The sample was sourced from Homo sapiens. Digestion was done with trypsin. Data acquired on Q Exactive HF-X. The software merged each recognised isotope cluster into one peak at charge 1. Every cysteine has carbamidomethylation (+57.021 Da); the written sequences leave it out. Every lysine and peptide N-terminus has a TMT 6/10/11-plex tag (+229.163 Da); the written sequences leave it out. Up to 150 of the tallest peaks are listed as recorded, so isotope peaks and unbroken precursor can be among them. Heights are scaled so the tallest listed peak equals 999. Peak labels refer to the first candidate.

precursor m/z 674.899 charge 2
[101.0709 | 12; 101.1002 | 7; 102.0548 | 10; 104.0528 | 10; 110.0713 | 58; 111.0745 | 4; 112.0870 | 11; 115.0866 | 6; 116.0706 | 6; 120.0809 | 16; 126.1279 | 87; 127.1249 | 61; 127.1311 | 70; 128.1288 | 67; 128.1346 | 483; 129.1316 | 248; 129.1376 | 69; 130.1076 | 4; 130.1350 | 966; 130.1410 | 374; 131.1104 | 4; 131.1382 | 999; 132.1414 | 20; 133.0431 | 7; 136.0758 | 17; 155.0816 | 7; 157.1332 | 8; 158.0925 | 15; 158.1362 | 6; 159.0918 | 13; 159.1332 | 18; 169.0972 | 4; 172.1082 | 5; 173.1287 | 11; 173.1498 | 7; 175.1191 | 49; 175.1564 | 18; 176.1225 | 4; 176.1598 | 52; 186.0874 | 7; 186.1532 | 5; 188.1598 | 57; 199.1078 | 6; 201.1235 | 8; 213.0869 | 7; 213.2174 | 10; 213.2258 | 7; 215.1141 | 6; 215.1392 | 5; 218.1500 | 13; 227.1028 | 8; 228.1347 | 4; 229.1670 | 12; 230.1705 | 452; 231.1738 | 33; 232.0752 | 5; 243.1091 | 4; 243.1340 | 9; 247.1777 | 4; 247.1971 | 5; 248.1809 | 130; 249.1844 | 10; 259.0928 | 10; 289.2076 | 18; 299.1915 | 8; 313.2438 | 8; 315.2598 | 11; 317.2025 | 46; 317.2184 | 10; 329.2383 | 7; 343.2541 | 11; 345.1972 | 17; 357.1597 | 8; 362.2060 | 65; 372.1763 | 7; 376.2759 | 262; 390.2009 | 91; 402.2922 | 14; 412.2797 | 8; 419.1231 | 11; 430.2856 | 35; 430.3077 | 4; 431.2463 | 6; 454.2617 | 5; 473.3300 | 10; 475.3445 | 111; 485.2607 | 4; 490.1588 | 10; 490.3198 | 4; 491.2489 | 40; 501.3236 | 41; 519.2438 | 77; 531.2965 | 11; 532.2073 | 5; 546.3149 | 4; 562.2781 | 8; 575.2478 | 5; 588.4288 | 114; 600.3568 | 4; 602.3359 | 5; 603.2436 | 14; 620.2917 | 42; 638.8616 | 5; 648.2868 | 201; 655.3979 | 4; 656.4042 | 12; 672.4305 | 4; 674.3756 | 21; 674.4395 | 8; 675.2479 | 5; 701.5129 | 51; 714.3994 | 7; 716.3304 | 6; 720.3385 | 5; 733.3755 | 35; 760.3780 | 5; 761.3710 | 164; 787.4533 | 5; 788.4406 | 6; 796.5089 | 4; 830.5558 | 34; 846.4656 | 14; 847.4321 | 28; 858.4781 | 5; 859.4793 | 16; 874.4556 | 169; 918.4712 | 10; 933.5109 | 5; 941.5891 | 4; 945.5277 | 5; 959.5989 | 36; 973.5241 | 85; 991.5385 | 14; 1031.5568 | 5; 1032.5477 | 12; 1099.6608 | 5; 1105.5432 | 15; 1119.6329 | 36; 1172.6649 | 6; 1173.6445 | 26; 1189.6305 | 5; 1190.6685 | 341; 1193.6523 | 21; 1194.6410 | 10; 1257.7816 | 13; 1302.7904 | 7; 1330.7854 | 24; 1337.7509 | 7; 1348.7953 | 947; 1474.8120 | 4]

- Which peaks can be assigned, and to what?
  y1 (376.28); y2 (475.34); y3 (588.43); y4 (701.51); y5 (830.56); y6 (959.60); b1 (390.20); b2 (519.24); b3 (648.29); b4 (761.37); b5 (874.46); b6 (973.52); y6-H2O (941.59); a1 (362.21); a2 (491.25); a3 (620.29); a4 (733.38); a5 (846.47); a6 (945.53); precursor (1348.80); internal EEI (372.18); internal EEIL (485.26); Imm-E (102.05); Imm-C(cam) (133.04); whole tag (230.17); tag reporter (126.13); tag reporter (127.12); tag reporter (127.13); tag reporter (128.13); tag reporter (128.13); tag reporter (129.13); tag reporter (129.14); tag reporter (130.14); tag reporter (130.14); tag reporter (131.14); tag reporter 13C (132.14); whole tag 13C (231.17)

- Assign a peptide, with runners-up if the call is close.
  CEEILVK (99%)

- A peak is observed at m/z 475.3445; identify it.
  m/z 475.3445 is labelled y2, which refers to the last 2 residues (VK), charge 1+.

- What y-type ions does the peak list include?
  y1, y2, y3, y4, y5 and y6.